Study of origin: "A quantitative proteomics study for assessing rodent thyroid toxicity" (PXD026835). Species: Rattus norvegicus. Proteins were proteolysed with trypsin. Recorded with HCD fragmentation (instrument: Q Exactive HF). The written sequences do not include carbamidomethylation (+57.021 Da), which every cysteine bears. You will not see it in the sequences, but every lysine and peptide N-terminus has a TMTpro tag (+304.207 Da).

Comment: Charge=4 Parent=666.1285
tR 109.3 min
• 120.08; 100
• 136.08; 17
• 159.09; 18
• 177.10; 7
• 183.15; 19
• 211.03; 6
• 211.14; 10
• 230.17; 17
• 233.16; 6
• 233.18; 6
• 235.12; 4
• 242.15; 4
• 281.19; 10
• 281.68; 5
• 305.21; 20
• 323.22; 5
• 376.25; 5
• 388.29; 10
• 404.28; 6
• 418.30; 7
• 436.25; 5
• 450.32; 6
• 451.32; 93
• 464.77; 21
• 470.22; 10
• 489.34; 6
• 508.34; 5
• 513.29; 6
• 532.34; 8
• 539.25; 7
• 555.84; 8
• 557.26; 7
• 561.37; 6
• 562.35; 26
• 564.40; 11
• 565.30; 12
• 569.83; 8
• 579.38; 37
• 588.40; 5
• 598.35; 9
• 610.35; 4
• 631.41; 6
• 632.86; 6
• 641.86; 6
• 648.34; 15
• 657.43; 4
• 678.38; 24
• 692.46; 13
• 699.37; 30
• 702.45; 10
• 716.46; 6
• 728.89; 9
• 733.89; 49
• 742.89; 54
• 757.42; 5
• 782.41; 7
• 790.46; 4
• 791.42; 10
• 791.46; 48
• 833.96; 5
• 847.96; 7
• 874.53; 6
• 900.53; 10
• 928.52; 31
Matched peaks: y1 (451.32) | y2 (579.38) | y3 (692.46) | b1 (436.25) | b2 (565.30) | b3 (678.38) | b4 (791.46) | b5 (928.52) | b5^2+ (464.77) | b6^2+ (513.29) | b7^2+ (569.83) | b8^2+ (598.35) | b9^2+ (641.86) | b10^2+ (699.37) | b11^2+ (742.89) | b12^2+ (791.42) | b13^2+ (847.96) | y2-18 (561.37) | y2-17 (562.35) | y2-17^2+ (281.68) | b9-18^2+ (632.86) | b11-18^2+ (733.89) | b12-18^2+ (782.41) | a5 (900.53) | int(PL-28) (183.15) | int(PL) (211.14) | int(HP) (235.12) | int(LQ) (242.15) | int(PLGSD) (470.22) | int(PLGSDS) (557.26) | immonium F (120.08) | cleaved tag (305.21)
Sequence: MELLHPLGSDSPIAGFLQK
Estimated confidence: 0.99
Modifications: only the fixed ones
Theoretical neutral mass: 2660.4857 Da
Precursor error: -0.3 ppm
Backbone bonds with an ion: 16 of 18
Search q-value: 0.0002
Precursor neutral mass: 2660.485 Da
Order not shown by the fragments: A14-F16